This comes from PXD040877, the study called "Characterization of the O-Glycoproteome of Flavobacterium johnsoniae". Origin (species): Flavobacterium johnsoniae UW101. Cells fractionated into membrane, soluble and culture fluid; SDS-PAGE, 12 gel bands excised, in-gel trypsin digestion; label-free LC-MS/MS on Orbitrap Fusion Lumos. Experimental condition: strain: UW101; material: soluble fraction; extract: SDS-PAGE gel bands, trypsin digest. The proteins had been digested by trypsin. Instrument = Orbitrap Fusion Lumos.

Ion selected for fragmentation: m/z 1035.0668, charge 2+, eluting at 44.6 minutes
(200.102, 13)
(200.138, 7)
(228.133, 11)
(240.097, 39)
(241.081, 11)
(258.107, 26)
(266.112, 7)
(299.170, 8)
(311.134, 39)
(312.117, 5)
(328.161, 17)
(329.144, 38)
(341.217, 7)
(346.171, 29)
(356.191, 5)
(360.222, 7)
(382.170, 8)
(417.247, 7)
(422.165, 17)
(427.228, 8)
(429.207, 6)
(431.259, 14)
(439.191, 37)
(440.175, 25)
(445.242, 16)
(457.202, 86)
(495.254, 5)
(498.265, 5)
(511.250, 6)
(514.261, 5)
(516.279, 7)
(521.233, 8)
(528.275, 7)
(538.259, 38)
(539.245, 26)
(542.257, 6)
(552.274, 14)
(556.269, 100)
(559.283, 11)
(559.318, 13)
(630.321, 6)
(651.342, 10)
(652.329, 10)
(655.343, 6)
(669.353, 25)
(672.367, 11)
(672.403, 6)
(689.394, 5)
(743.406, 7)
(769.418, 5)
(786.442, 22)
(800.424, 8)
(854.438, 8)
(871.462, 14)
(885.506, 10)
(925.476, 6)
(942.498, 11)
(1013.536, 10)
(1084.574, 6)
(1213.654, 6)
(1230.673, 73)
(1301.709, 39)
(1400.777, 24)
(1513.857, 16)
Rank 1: (ac)-TNAQVIVAPTFVNLQAAAAK (weak)
Annotation:
200.102  internal-AQ
200.138  y2-H2O
228.133  internal-QV
240.097  b2-H2O
241.081  b2-NH3
258.107  b2
299.170  internal-AQV
311.134  b3-H2O
312.117  b3-NH3
329.144  b3
341.217  internal-QVI
346.171  internal-PTF
356.191  internal-NLQ
360.222  y4
427.228  internal-NLQA
429.207  a4
431.259  y5
439.191  b4-H2O
440.175  b4-NH3
445.242  internal-PTFV
457.202  b4
528.275  a5
538.259  b5-H2O
539.245  b5-NH3
556.269  b5
559.283  internal-PTFVN
559.318  y6
651.342  b6-H2O
652.329  b6-NH3
669.353  b6
672.367  internal-PTFVNL
672.403  y7
769.418  y8-NH3
786.442  y8
885.506  y9
1213.654  y12-NH3
1230.673  y12
1301.709  y13
1400.777  y14
1513.857  y15